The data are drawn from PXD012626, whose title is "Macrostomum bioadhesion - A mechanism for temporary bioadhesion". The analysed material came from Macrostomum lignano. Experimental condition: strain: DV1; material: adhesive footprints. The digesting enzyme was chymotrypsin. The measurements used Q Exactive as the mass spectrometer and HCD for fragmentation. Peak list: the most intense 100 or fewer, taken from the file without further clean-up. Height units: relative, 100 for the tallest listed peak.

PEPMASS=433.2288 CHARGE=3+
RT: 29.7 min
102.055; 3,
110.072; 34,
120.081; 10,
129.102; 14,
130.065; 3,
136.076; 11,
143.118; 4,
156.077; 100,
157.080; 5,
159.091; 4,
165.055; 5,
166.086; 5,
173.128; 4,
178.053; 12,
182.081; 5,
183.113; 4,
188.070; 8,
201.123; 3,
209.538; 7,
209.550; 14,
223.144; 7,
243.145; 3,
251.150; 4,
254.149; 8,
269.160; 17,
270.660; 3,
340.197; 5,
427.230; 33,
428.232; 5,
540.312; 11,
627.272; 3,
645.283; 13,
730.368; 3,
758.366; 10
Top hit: KNEESGLISALH
Confidence: confident
Lower-ranked matches: none
Mods: none
Theoretical neutral mass: 1296.6674 Da
Error: -2.2 ppm
Matched intensity: 69%
Precursor neutral mass: 1296.665 Da
Termini: one end was not made by the enzyme
What each peak is: 156.077 is y1; 269.160 is y2; 340.197 is y3; 427.230 is y4; 540.312 is y5; 270.660 is y5++; 243.145 is b2; 645.283 is b6; 758.366 is b7; 251.150 is y2-H2O; 627.272 is b6-H2O; 730.368 is a7; 173.128 is internal-IS-CO; 183.113 is internal-IS-H2O; 201.123 is internal-IS; 102.055 is imm. E; 110.072 is imm. H; 157.080 is y1 M+1; 428.232 is y4 M+1